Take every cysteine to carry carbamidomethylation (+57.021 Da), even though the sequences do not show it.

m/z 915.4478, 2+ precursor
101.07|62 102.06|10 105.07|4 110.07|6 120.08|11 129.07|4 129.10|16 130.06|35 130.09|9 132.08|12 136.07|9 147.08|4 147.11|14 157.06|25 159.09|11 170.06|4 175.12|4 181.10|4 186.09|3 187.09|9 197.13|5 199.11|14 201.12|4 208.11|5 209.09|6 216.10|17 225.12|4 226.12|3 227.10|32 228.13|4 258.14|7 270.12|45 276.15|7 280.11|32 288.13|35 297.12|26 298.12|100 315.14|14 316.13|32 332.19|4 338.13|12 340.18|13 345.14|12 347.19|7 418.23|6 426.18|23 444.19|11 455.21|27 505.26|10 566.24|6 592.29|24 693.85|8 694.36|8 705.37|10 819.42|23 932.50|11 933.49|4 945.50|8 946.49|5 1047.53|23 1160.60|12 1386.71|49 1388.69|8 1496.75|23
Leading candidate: EWQPELDINLSSAAEK - 0.99
Modifications: none
Chemical formula: C80H124N20O29
Mass error: -1.8 ppm
Matched intensity: 67%
Bond coverage: 13 of 15
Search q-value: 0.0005
Measured neutral mass: 1828.881 Da
Residues whose order the peaks leave open: E1-W2, P4-E5
Peak assignments:
101.07|62[imm. Q] 102.06|10[a1] 105.07|4[none] 110.07|6[none] 120.08|11[none] 129.07|4[none] 129.10|16[y1-H2O] 130.06|35[none] 130.09|9[y1-NH3] 132.08|12[none] 136.07|9[none] 147.08|4[none] 147.11|14[y1] 157.06|25[none] 159.09|11[imm. W] 170.06|4[none] 175.12|4[none] 181.10|4[none] 186.09|3[none] 187.09|9[none] 197.13|5[none] 199.11|14[internal-PE-CO] 201.12|4[internal-LS] 208.11|5[none] 209.09|6[internal-PE-H2O] 216.10|17[none] 225.12|4[none] 226.12|3[internal-QP] 227.10|32[internal-PE] 228.13|4[internal-IN] 258.14|7[y2-H2O] 270.12|45[none] 276.15|7[y2] 280.11|32[none] 288.13|35[a2] 297.12|26[none] 298.12|100[b2-H2O] 315.14|14[internal-WQ] 316.13|32[b2] 332.19|4[none] 338.13|12[none] 340.18|13[internal-PEL] 345.14|12[none] 347.19|7[y3] 418.23|6[y4] 426.18|23[b3-H2O] 444.19|11[b3] 455.21|27[internal-PELD] 505.26|10[y5] 566.24|6[none] 592.29|24[y6] 693.85|8[y13^2+] 694.36|8[y13^2+ M+1] 705.37|10[y7] 819.42|23[y8] 932.50|11[y9] 933.49|4[none] 945.50|8[none] 946.49|5[none] 1047.53|23[y10] 1160.60|12[y11] 1386.71|49[y13] 1388.69|8[none] 1496.75|23[y14-H2O]

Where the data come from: Proteins were subjected to digestion with trypsin. Instrument for these spectra: Q Exactive. Fragments with a clear isotope pattern were recalculated as singly charged ions.